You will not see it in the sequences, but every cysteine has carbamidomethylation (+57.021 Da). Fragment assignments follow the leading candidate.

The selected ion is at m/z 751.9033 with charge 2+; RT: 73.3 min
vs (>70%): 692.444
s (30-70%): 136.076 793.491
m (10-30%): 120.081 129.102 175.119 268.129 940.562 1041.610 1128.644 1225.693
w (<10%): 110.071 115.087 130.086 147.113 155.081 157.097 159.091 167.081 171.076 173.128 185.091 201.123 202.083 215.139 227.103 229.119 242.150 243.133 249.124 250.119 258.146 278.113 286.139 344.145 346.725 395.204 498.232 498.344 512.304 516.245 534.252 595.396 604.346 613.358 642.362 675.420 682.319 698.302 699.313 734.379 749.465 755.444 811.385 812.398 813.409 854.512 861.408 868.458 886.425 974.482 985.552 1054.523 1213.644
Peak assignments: y1 175.119, y4 498.344, y5 595.396, y6 692.444, y7 793.491, y8 940.562, y9 1041.610, y10 1128.644, y11 1225.693, y11^2 613.358, b3 278.113, y6-NH3 675.420, y9-H2O^2 512.304, y11-H2O^2 604.346, a3 250.119, int(PS-CO) 157.097, int(PS-H2O) 167.081, int(PS) 185.091, int(TF) 249.124, int(PST-H2O) 268.129, int(PST) 286.139, int(PSTFT) 534.252, imm. F 120.081, imm. Y 136.076
ID: GGYPSTFTPPPLLR
Confidence in the match: confident
PTMs: none; Theoretical neutral mass: 1501.7929 Da; Share of listed intensity explained: 66%; Bond coverage: 9 of 13; Protein: Laminin subunit alpha-5 (LAMA5, O15230); Location: 2879-2892; Residues whose order the peaks leave open: G1-Y3, P11-L13

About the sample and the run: Source organism: Homo sapiens. Method used for fragmentation: HCD.